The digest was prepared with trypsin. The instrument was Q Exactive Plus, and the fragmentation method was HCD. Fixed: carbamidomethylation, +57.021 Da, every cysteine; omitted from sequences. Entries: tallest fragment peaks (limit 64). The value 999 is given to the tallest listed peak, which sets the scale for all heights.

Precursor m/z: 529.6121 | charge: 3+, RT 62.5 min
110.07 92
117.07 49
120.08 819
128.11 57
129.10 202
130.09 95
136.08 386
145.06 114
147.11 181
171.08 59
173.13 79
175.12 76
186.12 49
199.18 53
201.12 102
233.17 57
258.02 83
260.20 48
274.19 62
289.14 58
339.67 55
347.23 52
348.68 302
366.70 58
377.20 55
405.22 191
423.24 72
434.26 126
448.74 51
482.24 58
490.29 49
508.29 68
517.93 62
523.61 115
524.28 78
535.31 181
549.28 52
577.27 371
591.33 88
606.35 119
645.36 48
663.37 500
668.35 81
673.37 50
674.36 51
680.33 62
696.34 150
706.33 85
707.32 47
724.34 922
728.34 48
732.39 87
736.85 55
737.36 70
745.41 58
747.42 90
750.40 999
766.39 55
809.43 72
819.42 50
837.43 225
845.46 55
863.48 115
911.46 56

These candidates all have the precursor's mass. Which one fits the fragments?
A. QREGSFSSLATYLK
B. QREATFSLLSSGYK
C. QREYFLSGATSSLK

C, i.e. QREYFLSGATSSLK. Tally of matched b and y ions: 2 for A, 1 for B and 13 for C.

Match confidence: almost certain, 99%
Assigned peaks:
147.11 → y1+
260.20 → y2+
347.23 → y3+
434.26 → y4+
535.31 → y5+
606.35 → y6+
663.37 → y7+
750.40 → y8+
863.48 → y9+
577.27 → b4+
289.14 → b4++
724.34 → b5+
837.43 → b6+
129.10 → y1-H2O+
130.09 → y1-NH3+
645.36 → y7-H2O+
732.39 → y8-H2O+
366.70 → y8-H2O++
423.24 → y9-H2O++
706.33 → b5-H2O+
819.42 → b6-H2O+
482.24 → b8-H2O++
549.28 → a4+
696.34 → a5+
809.43 → a6+
523.61 → prec-H2O+++
117.07 → int. SG-CO
145.06 → int. SG
173.13 → int. LS-CO
201.12 → int. LS
120.08 → imm(F)
136.08 → imm(Y)